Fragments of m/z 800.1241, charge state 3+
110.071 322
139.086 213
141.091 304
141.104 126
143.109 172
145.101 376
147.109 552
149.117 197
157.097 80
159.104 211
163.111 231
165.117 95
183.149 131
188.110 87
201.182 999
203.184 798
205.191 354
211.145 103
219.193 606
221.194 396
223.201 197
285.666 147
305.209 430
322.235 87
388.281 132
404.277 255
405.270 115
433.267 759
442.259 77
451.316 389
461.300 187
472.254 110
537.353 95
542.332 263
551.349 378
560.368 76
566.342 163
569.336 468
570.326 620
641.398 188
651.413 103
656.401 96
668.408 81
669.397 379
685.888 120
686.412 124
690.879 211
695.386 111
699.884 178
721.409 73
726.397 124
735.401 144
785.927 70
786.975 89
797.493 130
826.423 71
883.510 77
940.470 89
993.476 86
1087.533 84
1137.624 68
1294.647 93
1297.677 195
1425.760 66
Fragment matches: 433.267 [b1], 570.326 [b2], 305.209 [tag ion], 451.316 [y1], 669.397 [b3], 551.349 [b4++], 110.071 [immonium H], 542.332 [a2], 1297.677 [y8], 641.398 [a3], 566.342 [y2], 285.666 [b2++], 405.270 [a1], 695.386 [y3], 472.254 [int(PLFN)], 786.975 [b8++], 940.470 [y5], 1087.533 [y6], 826.423 [y4]
Top candidate: (itraq8)-QHVK(itraq8)PLFNMEDK(itraq8)
Confidence in the match: very strong
Calculated monoisotopic mass: 2397.3607 Da
Precursor error: -4.2 ppm
Explained intensity: 34%
Cleavages seen: 10 of 11
Order not shown by the fragments: P5-L6

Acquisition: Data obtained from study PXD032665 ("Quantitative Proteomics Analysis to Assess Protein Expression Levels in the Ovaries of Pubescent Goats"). The biological material was derived from Capra hircus. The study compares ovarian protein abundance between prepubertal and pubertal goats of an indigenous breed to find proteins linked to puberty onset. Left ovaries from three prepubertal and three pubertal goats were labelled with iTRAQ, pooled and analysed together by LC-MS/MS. The sample: strain: Anhui white goat; material: ovary; itraq mix: prepubertal and pubertal ovaries. Protease: trypsin. Tandem mass spectra were obtained on Q Exactive HF.